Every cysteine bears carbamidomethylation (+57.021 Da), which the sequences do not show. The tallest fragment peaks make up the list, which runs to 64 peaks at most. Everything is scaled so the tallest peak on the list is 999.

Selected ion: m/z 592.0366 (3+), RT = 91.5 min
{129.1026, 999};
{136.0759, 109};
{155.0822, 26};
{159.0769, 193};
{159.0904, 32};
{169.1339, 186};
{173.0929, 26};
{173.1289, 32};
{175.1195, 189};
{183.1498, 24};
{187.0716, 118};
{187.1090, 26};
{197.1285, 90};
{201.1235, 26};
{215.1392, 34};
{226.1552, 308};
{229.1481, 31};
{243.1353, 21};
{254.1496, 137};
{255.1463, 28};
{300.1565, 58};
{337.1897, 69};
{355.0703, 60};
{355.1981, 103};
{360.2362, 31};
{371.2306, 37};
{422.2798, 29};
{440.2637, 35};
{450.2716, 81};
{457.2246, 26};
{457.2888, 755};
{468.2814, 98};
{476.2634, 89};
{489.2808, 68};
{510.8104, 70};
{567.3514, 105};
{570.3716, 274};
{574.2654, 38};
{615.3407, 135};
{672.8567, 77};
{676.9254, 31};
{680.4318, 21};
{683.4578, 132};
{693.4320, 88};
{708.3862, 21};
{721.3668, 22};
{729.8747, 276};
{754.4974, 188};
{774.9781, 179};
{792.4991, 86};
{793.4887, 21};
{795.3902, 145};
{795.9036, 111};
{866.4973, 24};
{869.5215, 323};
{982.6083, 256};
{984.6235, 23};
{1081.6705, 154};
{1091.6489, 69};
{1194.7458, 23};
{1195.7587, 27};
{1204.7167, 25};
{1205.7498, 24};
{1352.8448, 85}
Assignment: PKPVGTLVLDALLPGKR
Confidence: 0.99
Alternatives: n/a
Modifications: none; Chemical formula: C82H144N22O21; Theoretical neutral mass: 1773.0876 Da; Cleavages seen: 11 of 16; From protein: ferredoxin--NADP(+) reductase (Pden_0658, A1AZS6); Protein positions: 108-124; Precursor neutral mass: 1773.088 Da; Order not shown by the fragments: P1-K2, P3-V4, G5-L7, G15-K16
Assigned peaks:
155.0822 internal PG
159.0769 internal GT
169.1339 internal PV-CO
175.1195 y1
187.0716 internal DA
197.1285 internal PV
215.1392 internal TL
226.1552 b2
229.1481 y4++
254.1496 internal PVG
300.1565 internal LDA
355.1981 internal PVGT
360.2362 y3
371.2306 internal VGTL
422.2798 b4
440.2637 y4-NH3
457.2888 y4
468.2814 internal PVGTL
510.8104 b10++
567.3514 internal PVGTLV
570.3716 y5
676.9254 y13++
683.4578 y6
693.4320 b7
754.4974 y7
774.9781 y15++
792.4991 b8
869.5215 y8
982.6083 y9
1081.6705 y10
1091.6489 b11

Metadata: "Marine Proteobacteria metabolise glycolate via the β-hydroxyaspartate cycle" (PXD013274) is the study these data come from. Derived from Paracoccus denitrificans PD1222. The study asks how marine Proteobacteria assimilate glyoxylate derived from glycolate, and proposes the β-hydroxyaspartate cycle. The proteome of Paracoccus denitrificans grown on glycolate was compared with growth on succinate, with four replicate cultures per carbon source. Sample details: strain: PD1222; material: cells; time: mid-exponential phase; extract: SDS lysate, tryptic peptides (SP3). The sample was digested using trypsin. Instrument of acquisition: Q Exactive.